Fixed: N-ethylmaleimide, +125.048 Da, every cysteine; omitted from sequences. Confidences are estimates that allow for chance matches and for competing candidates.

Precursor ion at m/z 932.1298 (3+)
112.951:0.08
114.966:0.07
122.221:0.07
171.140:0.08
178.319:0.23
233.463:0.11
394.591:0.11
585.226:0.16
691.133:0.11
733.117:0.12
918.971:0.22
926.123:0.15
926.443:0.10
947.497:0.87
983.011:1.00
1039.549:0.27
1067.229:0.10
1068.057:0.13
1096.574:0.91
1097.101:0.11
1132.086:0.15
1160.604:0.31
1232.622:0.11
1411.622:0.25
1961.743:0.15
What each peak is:
  918.97 y20^2
  947.50 y21^2 +G
  983.01 y22^2 +A
  1039.55 y23^2 +L
  1068.06 y24^2 +G
  1096.57 y25^2 +G
  1132.09 y26^2 +A
  1160.60 y27^2 +G
  1232.62 y29^2 +GS
  585.23 b8-H2O
  926.12 precursor-H2O^3
  926.44 precursor-NH3^3
Proposed peptides: {"EGSGGSGAGGLAGGSVAGGVASTRPGGSVQPPR": 0.90}
Modified residues: none | Formula: C113H188N40O43 | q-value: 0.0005 | Precursor neutral mass: 2793.368 Da | Stretches of unproven order: E1-G4, G5-S6, G14-R33

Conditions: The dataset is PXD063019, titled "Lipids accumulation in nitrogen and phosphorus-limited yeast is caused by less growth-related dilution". Species listed for the study: Yarrowia lipolytica and Rhodotorula toruloides. Recorded for this sample: strain: IFO0880; material: cells; method: label-free data-dependent acquisition, Orbitrap Fusion Lumos. Peptides were produced with trypsin as the protease. Ion dissociation was performed by HCD.